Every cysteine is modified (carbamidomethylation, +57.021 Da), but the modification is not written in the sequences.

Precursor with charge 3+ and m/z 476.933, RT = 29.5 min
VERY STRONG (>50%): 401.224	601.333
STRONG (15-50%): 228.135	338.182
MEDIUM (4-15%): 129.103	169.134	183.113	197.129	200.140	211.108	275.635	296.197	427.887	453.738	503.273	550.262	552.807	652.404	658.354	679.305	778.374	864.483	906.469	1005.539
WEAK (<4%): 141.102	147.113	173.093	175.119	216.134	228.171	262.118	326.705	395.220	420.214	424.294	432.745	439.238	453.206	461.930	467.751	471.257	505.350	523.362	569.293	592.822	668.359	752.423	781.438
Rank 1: LNPVVKVEPDYR
Estimated probability: 99%
Calculated mass: 1427.7773 Da | Explained intensity: 86% | Bonds covered: 11 of 11 | Measured neutral mass: 1427.777 Da
Fragment assignments: y1 175.12, y2 338.18, y3 453.21, y4 550.26, y4++ 275.64, y5 679.31, y6 778.37, y7 906.47, y7++ 453.74, y8 1005.54, y8++ 503.27, y9++ 552.81, y10++ 601.33, y10+++ 401.22, y11++ 658.35, y11+++ 439.24, b2 228.14, y10-NH3++ 592.82, b2-NH3 211.11, a2 200.14, parent-NH3+++ 471.26, int(PV-CO) 169.13, int(PV) 197.13, int(VK) 228.17, int(PVV) 296.20, int(PVVK) 424.29, int(PVVKV) 523.36, int(PVVKVE) 652.40

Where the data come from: Sample conditions: run type: standard. The data were collected using HCD fragmentation. The peptides are synthetic standards.